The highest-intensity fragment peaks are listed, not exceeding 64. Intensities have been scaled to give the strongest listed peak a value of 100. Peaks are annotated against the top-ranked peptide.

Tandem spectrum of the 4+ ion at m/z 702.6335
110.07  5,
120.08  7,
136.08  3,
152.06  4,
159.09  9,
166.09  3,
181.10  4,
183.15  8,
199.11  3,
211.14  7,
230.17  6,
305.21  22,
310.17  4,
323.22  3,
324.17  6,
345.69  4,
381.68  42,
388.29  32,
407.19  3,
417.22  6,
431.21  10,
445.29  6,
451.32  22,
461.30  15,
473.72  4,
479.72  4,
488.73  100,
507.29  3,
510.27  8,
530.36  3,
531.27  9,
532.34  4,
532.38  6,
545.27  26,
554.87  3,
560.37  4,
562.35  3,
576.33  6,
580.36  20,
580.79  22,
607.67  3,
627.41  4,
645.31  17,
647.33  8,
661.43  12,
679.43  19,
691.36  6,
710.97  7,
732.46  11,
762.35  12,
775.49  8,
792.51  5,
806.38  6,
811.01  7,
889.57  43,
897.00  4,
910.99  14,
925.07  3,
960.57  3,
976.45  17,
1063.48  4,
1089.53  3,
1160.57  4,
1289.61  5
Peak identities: 451.32 (y(1) +K[TMTpro]), 580.36 (y(2) +E), 679.43 (y(3) +V), 792.51 (y(4) +L), 889.57 (y(5) +P), 445.29 (y(5)++), 661.43 (y(6)++ +K[TMTpro]), 710.97 (y(7)++ +V), 775.49 (y(8)++ +E), 811.01 (y(9)++ +A), 925.07 (y(11)++ +DL), 562.35 (y(2)-H2O), 510.27 (b(4)-H3PO4), 647.33 (b(5)-H3PO4), 324.17 (b(5)-H3PO4++), 762.35 (b(6)-H3PO4), 381.68 (b(6)-H3PO4++), 431.21 (b(7)-H3PO4++), 976.45 (b(8)-H3PO4), 488.73 (b(8)-H3PO4++), 1089.53 (b(9)-H3PO4), 545.27 (b(9)-H3PO4++), 1160.57 (b(10)-H3PO4), 580.79 (b(10)-H3PO4++), 1289.61 (b(11)-H3PO4), 645.31 (b(11)-H3PO4++), 910.99 (b(13)-H3PO4++), 183.15 (int PL-CO), 211.14 (int PL), 530.36 (int K[TMTpro]P), 532.38 (int VK[TMTpro]), 732.46 (int AEVK[TMTpro]), 110.07 (imm(H)), 305.21 (whole tag)
Plausible peptides: {"[Acetyl]-S[Phospho]RELHDVDLAEVK[TMTpro]PLVEK[TMTpro]": "very high"}
Mods: acetylation on the N-terminus, phosphorylation on S1, a TMTpro tag on K13 and a TMTpro tag on K18; Formula: C109[13C]14H206N27[15N]4O40P; Calculated monoisotopic mass: 2806.5127 Da; Error: -2.8 ppm; Backbone bonds with an ion: 10 of 17; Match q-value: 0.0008; Protein: Protein NDRG1 (Ndrg1, Q62433)

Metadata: Sample organism: Mus musculus. Sample conditions: material: pancreas tissue; extract: phosphopeptide enrichment (Fe-NTA). The protease here was trypsin. Mass spectrometer Orbitrap Fusion Lumos, fragmentation HCD.